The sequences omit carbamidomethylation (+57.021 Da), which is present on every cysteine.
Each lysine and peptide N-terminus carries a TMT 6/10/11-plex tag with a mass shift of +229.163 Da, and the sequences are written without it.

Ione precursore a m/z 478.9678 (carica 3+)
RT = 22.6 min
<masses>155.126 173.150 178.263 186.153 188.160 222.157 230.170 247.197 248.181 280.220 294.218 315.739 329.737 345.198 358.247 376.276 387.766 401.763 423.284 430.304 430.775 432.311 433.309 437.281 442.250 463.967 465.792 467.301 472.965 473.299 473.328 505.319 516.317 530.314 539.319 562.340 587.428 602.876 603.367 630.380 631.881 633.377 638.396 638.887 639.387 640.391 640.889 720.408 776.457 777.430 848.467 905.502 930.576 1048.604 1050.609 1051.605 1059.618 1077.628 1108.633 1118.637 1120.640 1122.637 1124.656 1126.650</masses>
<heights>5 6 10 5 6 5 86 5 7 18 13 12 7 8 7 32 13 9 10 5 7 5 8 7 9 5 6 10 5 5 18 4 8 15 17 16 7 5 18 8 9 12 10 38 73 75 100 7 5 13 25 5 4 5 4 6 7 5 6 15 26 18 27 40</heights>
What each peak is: 376.276: y1+ +K | 505.319: y2+ +E | 562.340: y3+ +G | 633.377: y4+ +A | 720.408: y5+ +S | 777.430: y6+ +G | 848.467: y7+ +A | 587.428: b1+ +K | 294.218: b1++ | 329.737: b2++ +A | 358.247: b3++ +G | 401.763: b4++ +S | 437.281: b5++ +A | 930.576: b6+ +G | 465.792: b6++ | 1059.618: b7+ +E | 530.314: b7++ | 472.965: p-H2O+++ | 230.170: intact tag | 473.299: p-H2O+++ 13C
Suggested sequence: KAGSAGEK - 99%
Mods: only the fixed ones
Theoretical neutral mass: 1433.8811 Da
Precursor error: +0.4 ppm
Matched intensity: 29%
Protein match: Cytoskeleton-associated protein 5 (Ckap5, A0A8C2M2M6)
Residues: 504-511
Organism: Cricetulus griseus
Stretches of unproven order: none

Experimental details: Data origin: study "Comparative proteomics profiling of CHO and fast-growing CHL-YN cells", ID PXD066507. The origin of the sample is Cricetulus griseus. Sample conditions: tmt channels: CHO-K1-IgG cells, CHL-YN-IgG cells, lung tissue (triplicates); fraction: 12. Proteins were subjected to digestion with trypsin. Recorded with HCD fragmentation (instrument: Orbitrap Fusion Lumos).